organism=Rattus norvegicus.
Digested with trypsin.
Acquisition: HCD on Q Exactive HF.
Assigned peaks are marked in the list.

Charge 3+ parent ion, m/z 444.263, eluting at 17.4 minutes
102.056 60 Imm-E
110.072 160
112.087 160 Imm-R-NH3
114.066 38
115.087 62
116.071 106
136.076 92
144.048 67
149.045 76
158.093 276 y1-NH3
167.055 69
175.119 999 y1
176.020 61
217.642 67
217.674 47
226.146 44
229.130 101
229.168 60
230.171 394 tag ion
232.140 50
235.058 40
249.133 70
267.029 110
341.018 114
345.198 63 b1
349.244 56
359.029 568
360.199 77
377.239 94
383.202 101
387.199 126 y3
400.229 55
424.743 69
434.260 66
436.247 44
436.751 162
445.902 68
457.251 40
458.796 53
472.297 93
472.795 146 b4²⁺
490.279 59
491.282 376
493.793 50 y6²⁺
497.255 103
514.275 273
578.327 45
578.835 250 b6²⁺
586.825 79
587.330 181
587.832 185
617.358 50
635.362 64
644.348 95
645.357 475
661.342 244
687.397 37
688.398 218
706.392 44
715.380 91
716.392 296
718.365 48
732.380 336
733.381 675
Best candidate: (+229.16)-DLK(+229.16)EPDR
Est. probability: 70%
Not ruled out: another sequence or form, probability 30%
Observed mass: 1329.767 Da